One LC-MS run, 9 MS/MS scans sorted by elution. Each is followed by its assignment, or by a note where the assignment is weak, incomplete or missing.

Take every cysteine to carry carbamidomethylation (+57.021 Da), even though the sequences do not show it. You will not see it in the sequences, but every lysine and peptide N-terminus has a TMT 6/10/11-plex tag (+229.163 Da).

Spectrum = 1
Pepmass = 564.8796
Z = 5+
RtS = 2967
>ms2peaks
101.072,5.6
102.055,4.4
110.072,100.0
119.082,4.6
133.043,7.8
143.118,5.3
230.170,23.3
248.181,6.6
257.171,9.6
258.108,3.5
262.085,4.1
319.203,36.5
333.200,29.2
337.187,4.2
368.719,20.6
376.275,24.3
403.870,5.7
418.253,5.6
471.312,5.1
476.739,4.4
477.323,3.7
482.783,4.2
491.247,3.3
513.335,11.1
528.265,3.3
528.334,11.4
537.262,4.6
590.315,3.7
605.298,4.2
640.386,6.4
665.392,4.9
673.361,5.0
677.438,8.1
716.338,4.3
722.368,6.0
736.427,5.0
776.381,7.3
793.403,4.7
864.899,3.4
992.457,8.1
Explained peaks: 101.072 (immonium Q), 102.055 (immonium E), 110.072 (immonium H), 133.043 (immonium C(cam)), 230.170 (cleaved tag), 257.171 (y2^2), 258.108 (internal-QE), 333.200 (b4^2), 337.187 (y3^2), 368.719 (b5^2), 376.275 (y1), 403.870 (y8^3), 418.253 (b6^2), 471.312 (b2), 513.335 (y2), 528.265 (y7-17^2), 528.334 (b3), 605.298 (y8^2), 665.392 (b4), 673.361 (y3), 736.427 (b5), 864.899 (y13^2)
Match: LQGHAVQETDDTSHQEAACHK [secure]
Intensity explained: 70%
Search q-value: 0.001
Protein: Alpha-1-antiproteinase (SERPINA1, P34955)
Residues: 27-47
Observed mass: 2819.362 Da

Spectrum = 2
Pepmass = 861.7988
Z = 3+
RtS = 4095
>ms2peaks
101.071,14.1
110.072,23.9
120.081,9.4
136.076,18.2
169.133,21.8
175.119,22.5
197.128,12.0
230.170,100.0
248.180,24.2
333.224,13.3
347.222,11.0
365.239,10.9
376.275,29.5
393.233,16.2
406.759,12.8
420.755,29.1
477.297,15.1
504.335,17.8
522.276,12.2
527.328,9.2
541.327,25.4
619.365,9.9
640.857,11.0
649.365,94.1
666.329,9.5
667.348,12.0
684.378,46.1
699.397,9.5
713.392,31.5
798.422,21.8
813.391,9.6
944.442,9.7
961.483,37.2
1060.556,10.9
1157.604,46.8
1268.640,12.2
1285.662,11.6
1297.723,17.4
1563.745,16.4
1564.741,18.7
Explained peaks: 101.071 (immonium Q), 110.072 (immonium H), 120.081 (immonium F), 136.076 (immonium Y), 169.133 (internal-PV-28), 175.119 (y1), 197.128 (internal-PV), 230.170 (cleaved tag), 347.222 (b4^2), 420.755 (b5^2), 477.297 (b6^2), 541.327 (b7^2), 649.365 (b9^2), 667.348 (y6-17), 684.378 (y6), 713.392 (b10^2), 798.422 (y7), 961.483 (y8), 1060.556 (y9), 1157.604 (y10), 1268.640 (y11-17), 1285.662 (y11), 1297.723 (b9)
Match: RGHLFLQTDQPVYNPGQQVR as its M+1 isotope [secure]
Intensity explained: 73%
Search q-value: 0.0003
Protein: Complement component 4A (C4A, A0AAA9S3H4)
Residues: 138-157
Observed mass: 2582.375 Da (M+1 peak)

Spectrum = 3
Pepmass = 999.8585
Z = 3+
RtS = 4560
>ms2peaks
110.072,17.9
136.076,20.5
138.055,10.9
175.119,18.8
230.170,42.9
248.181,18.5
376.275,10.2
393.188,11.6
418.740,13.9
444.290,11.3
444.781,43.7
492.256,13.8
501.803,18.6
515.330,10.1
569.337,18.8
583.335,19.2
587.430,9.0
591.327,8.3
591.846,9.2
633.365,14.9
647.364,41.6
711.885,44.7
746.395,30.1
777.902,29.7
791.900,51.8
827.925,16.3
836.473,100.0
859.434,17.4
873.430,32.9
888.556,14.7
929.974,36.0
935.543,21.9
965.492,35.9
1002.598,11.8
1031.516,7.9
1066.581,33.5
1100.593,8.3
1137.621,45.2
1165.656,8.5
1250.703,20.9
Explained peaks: 110.072 (immonium H), 136.076 (immonium Y), 175.119 (y1), 230.170 (cleaved tag), 393.188 (internal-PSHA), 418.740 (y8^2), 444.290 (y4), 444.781 (b4^2), 492.256 (internal-PSHAV), 501.803 (b5^2), 515.330 (y5), 583.335 (b6^2), 587.430 (b1), 591.327 (internal-PSHAVV), 647.364 (b7^2), 711.885 (b8^2), 791.900 (b9^2), 836.473 (y8), 873.430 (b10^2), 888.556 (b4), 929.974 (b11^2), 935.543 (y9), 965.492 (b12^2), 1002.598 (b5), 1066.581 (y10), 1137.621 (y11), 1165.656 (b6), 1250.703 (y12)
Match: KSVDNYQECYLAMVPSHAVVAR as its M+2 isotope [secure]
Intensity explained: 80%
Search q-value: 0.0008
Protein: Serotransferrin (TF, A0AAA9U1B9)
Residues: 269-290
Observed mass: 2996.554 Da (M+2 peak)

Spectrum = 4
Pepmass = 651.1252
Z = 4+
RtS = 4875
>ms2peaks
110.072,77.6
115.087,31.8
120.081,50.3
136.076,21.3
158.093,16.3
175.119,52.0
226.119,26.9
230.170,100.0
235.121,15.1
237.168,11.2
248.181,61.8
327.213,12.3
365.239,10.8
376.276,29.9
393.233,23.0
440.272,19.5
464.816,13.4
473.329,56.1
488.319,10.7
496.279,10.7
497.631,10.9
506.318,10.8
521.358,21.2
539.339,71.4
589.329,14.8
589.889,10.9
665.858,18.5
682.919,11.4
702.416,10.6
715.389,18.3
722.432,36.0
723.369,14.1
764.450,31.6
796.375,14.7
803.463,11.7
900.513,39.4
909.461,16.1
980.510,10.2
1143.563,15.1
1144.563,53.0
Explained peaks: 110.072 (immonium H), 158.093 (y1-17), 175.119 (y1), 230.170 (cleaved tag), 464.816 (b4^2), 488.319 (y4), 521.358 (b5^2), 589.329 (b12^3), 589.889 (b6^2), 682.919 (b8^2), 722.432 (y6)
Match: LKEVLHADSGPCLPHLLSR as its M+1 isotope [secure]
Intensity explained: 33%
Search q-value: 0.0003
Protein: Alpha-2-antiplasmin (SERPINF2, P28800)
Residues: 133-151
Observed mass: 2600.472 Da (M+1 peak)

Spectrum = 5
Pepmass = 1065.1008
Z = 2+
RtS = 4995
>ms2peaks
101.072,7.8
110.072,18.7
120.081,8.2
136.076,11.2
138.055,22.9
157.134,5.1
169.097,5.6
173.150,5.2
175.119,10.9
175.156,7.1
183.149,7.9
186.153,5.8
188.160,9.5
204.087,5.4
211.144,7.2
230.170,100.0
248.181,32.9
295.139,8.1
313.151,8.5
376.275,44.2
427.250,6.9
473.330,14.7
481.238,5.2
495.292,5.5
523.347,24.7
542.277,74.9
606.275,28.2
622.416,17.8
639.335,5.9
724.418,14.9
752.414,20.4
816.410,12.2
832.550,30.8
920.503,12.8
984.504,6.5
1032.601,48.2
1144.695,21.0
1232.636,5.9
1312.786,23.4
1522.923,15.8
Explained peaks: 101.072 (immonium Q), 120.081 (immonium F), 230.170 (cleaved tag), 295.139 (internal-PSQ-18), 313.151 (internal-PSQ), 376.275 (y1), 427.250 (b2-64), 481.238 (internal-PAPSQ), 523.347 (y2), 542.277 (b3-64), 606.275 (b3), 622.416 (y3), 639.335 (b4-64), 752.414 (b5-64), 816.410 (b5), 832.550 (y5), 920.503 (b7-64), 984.504 (b7), 1032.601 (p-64^2), 1144.695 (y8), 1312.786 (y10), 1522.923 (y12)
Match: M(ox)NDPLPAPSQPIVFK as its M+1 isotope [secure]
Intensity explained: 73%
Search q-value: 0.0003
Observed mass: 2128.187 Da (M+1 peak)

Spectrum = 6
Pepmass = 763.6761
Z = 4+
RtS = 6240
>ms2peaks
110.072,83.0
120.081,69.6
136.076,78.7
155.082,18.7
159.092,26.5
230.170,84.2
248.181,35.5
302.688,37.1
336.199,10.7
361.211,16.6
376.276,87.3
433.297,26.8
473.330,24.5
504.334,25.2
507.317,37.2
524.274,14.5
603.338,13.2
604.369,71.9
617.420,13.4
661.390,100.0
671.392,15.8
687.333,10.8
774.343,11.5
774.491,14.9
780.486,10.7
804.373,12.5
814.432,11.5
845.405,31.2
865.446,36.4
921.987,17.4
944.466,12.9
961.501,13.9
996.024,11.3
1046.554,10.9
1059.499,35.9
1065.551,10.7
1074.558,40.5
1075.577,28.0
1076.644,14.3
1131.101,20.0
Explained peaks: 120.081 (immonium F), 136.076 (immonium Y), 155.082 (internal-GP), 230.170 (cleaved tag), 302.688 (y3^2), 361.211 (b1), 376.276 (y1), 507.317 (y2), 524.274 (b2), 604.369 (y3), 661.390 (y4), 687.333 (b3), 845.405 (b5), 944.466 (b6), 1059.499 (b7)
Match: MYYSAVDP(ox)TKDIFTGLIGPMK as its M+1 isotope [favoured]
Observed mass: 3050.675 Da (M+1 peak)

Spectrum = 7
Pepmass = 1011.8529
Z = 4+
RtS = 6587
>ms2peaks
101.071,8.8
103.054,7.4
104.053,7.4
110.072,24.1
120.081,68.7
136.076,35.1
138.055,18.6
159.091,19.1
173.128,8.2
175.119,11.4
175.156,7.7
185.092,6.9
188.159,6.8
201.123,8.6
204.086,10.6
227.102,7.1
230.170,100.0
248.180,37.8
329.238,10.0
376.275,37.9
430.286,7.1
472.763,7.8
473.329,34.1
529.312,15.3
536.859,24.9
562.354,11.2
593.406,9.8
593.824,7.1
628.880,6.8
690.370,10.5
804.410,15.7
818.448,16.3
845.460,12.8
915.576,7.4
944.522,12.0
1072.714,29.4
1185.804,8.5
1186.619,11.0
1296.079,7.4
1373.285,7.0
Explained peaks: 101.071 (immonium Q), 104.053 (immonium M), 120.081 (immonium F), 230.170 (cleaved tag), 329.238 (b1), 376.275 (y1), 529.312 (b3), 536.859 (y5^2), 562.354 (internal-FKG), 593.406 (y6^2), 845.460 (b6), 915.576 (y18^3), 944.522 (b7), 1072.714 (y5), 1185.804 (y6), 1373.285 (b21^2)
Match: VAESTQVLELPFKGDDITMVLILPKLEK as its M+1 isotope [probable]
Intensity explained: 53%
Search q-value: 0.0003
Protein: Antithrombin-III (SERPINC1, P41361)
Residues: 296-323
Observed mass: 4043.382 Da (M+1 peak)

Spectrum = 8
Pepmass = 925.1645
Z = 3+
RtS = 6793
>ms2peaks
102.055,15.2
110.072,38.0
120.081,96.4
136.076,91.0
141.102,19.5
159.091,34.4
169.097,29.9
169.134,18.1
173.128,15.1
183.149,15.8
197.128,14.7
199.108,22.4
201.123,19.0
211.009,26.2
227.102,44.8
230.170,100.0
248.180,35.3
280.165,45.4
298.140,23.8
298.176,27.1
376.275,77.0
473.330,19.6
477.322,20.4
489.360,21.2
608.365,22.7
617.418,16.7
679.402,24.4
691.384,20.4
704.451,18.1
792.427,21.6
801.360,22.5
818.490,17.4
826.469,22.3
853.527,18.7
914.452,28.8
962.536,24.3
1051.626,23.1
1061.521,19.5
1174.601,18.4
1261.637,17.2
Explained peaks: 120.081 (immonium F), 230.170 (cleaved tag), 376.275 (y1), 477.322 (y2), 608.365 (y3), 679.402 (y4), 691.384 (y11-17^2), 801.360 (b5), 826.469 (y5), 914.452 (b6), 1061.521 (b7), 1174.601 (b8), 1261.637 (b9)
Match: NNNDNIFLSP(ox)LSISTAFAMTK as its M+1 isotope [probable]
Intensity explained: 41%
Protein: Antithrombin-III (SERPINC1, P41361)
Residues: 104-124
Observed mass: 2772.472 Da (M+1 peak)

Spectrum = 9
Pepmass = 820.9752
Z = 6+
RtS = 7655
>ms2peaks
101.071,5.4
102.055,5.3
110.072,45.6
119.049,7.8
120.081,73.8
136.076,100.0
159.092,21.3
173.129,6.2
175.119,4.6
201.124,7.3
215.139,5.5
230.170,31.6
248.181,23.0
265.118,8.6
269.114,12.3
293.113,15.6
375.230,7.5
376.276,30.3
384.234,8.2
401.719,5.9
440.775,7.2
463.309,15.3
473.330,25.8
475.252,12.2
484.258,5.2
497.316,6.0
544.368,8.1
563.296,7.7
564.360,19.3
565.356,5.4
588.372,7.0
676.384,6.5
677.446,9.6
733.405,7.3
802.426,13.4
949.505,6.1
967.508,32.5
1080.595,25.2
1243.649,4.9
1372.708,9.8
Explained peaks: 110.072 (immonium H), 120.081 (immonium F), 230.170 (cleaved tag), 375.230 (b5-18^2), 376.276 (y1), 384.234 (b5^2), 440.775 (b6^2), 463.309 (y2), 497.316 (b7^2), 563.296 (internal-PAVHAS), 564.360 (y3), 588.372 (b9-18^2), 677.446 (y4)
Match: LLSHSLLVTLASHLPSDFTPAVHASLDKFLANVSTVLTSK as its M+3 isotope [uncertain]
Observed mass: 4919.808 Da (M+3 peak)

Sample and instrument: The sample under study is from Bos taurus. Sample details: material: serum. Enzyme used for proteolysis: trypsin. MS used: Q Exactive.